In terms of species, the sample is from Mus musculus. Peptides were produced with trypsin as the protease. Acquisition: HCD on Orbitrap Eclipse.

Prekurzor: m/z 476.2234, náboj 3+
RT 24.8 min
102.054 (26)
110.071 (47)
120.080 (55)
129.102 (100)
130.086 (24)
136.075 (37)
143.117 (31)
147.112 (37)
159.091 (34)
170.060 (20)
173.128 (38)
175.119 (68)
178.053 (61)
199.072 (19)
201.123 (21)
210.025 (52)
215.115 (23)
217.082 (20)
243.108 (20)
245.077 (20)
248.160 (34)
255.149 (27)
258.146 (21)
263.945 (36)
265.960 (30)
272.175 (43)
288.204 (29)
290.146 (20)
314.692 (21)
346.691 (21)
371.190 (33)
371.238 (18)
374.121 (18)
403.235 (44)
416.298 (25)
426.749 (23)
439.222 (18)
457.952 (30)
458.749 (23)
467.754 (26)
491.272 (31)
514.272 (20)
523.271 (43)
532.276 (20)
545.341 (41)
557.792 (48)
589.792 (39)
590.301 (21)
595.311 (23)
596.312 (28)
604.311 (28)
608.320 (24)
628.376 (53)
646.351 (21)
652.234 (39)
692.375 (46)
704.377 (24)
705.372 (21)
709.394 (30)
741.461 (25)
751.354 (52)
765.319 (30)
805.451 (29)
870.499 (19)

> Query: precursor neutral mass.
The expression (m/z − 1.00728) × 3 evaluates to 1425.648 Da.

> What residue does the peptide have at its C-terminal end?
Arginine, symbol R.

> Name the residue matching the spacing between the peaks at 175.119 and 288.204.
The observed gap, 113.085, agrees with the residue mass of leucine or isoleucine (L/I), 113.084.

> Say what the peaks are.
y(1) 175.12; y(2) 288.20; y(3) 416.30; y(4) 545.34; y(5) 692.38; y(5)++ 346.69; y(6)++ 403.24; y(7)++ 467.75; y(8)++ 532.28; y(9)++ 589.79; y(5)-CH4SO 628.38; y(5)-CH4SO++ 314.69; y(6)-CH4SO 741.46; y(7)-CH4SO 870.50; y(7)-H2O++ 458.75; y(8)-H2O++ 523.27; y(9)-CH4SO++ 557.79; DEE internal 374.12; immonium E 102.05

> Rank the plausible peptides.
M(ox)TDEEIM(ox)EKLR 0.99

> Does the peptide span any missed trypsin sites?
Uncut after K9; total 1.

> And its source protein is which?
Serine/threonine-protein kinase PAK 2 (Pak2, Q8CIN4), residues 227 to 237.